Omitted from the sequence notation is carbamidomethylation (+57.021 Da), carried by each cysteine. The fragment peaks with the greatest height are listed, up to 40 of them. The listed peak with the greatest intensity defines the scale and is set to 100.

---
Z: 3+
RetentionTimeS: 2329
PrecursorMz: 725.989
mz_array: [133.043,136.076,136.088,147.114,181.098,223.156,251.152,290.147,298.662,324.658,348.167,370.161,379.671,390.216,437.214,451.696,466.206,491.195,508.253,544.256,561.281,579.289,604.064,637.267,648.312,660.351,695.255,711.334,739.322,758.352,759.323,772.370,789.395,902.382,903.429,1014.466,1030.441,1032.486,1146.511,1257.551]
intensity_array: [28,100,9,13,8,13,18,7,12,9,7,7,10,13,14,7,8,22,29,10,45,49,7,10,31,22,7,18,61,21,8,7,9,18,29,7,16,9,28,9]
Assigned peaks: y1 +K at 147.114, y3 +GW at 390.216, y5 +GN at 561.281, y6 +V at 660.351, y7 +E at 789.395, y8 +N at 903.429, y9 +E at 1032.486, y10 +N at 1146.511, b2 +HI at 251.152, b4 +DA at 437.214, b5 +A at 508.253, b6 +A at 579.289, b6(2+) at 290.147, b7 +C at 739.322, b7(2+) at 370.161, b8 +Y at 902.382, b8(2+) at 451.696, b9 +Q at 1030.441, b11(2+) +NE at 637.267, y5-NH3 at 544.256, y7-NH3 at 772.370, y9-H2O at 1014.466, y11-NH3 at 1257.551, b3-H2O at 348.167, a2 at 223.156, imm C(cam) at 133.043, imm Y at 136.076
Top hit: HIDAAACYQNENEVGNGWK
Reliability: 0.99
Next best: n/a
Elemental formula: C92H134N28O32S; Calculated monoisotopic mass: 2174.9440 Da; Share of listed intensity explained: 78%; Bond coverage: 14 of 18; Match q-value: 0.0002; Source protein: D-xylose reductase [NAD(P)H] (AO090023000749, Q2UGR1); Residues: 44-62; Organism: Aspergillus oryzae; Measured neutral mass: 2174.945 Da; Residues the ladder does not order: H1-I2, D3-A4, G15-N16, G17-W18

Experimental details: The study's record names Lathyrus oleraceus and Aspergillus oryzae RIB40. Conditions of this sample: material: aqueous extract of colonized pea; time: 7 days; medium: whole yellow pea (solid-state fermentation). Enzyme: trypsin. For these measurements the instrument was Orbitrap Exploris 480.